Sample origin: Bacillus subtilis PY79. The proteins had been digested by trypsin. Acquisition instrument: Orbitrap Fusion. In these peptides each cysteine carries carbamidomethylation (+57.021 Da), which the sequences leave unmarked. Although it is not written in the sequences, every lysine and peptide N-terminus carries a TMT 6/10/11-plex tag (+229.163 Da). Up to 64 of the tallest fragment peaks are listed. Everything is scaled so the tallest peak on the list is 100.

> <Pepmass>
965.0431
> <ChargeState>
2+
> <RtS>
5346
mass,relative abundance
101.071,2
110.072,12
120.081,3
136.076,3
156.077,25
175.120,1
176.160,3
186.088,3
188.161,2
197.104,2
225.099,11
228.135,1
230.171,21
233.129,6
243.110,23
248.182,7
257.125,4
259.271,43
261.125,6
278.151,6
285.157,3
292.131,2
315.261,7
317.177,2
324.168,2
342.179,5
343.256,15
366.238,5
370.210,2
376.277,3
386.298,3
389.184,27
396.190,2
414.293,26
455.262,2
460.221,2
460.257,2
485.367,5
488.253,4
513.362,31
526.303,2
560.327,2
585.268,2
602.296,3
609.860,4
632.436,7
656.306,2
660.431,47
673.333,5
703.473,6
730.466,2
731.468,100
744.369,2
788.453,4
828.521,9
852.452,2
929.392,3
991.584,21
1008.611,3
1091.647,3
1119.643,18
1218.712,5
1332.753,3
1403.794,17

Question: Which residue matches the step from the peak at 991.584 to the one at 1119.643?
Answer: Observed difference: 128.059. Matching residue: glutamine (Q). Residue mass: 128.059.

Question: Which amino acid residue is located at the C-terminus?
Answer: Residue: histidine (H).

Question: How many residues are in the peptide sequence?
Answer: A total of 16 residues.

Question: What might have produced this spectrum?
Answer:
- LAVFAPYQVNAALVSH (0.99)

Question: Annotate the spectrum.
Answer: 156.077 is y1 | 243.110 is y2 | 342.179 is y3 | 455.262 is y4 | 526.303 is y5 | 343.256 is b1 | 414.293 is b2 | 513.362 is b3 | 660.431 is b4 | 731.468 is b5 | 828.521 is b6 | 991.584 is b7 | 1119.643 is b8 | 1218.712 is b9 | 1332.753 is b10 | 1403.794 is b11 | 225.099 is y2-H2O | 324.168 is y3-H2O | 315.261 is a1 | 386.298 is a2 | 485.367 is a3 | 632.436 is a4 | 703.473 is a5 | 1091.647 is a8 | 186.088 is int NA | 228.135 is int QV | 233.129 is int PY-CO | 257.125 is int NAA | 261.125 is int PY | 285.157 is int VNA | 292.131 is int YQ | 370.210 is int NAAL | 389.184 is int PYQ | 460.221 is int APYQ | 488.253 is int PYQV | 602.296 is int PYQVN | 673.333 is int PYQVNA | 101.071 is Imm-Q | 110.072 is Imm-H | 120.081 is Imm-F | 136.076 is Imm-Y | 230.171 is whole tag

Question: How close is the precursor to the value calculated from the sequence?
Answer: The m/z calculates to 965.0434, so the error is -0.3 ppm.

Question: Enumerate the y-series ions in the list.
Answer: y1, y2, y3, y4 and y5.

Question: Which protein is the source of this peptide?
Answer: Ornithine carbamoyltransferase (argF, P18186), residues 245 to 260.

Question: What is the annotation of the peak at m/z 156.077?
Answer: Ion: y1. m/z: 156.077. Corresponds to the last residue (H), charge 1+.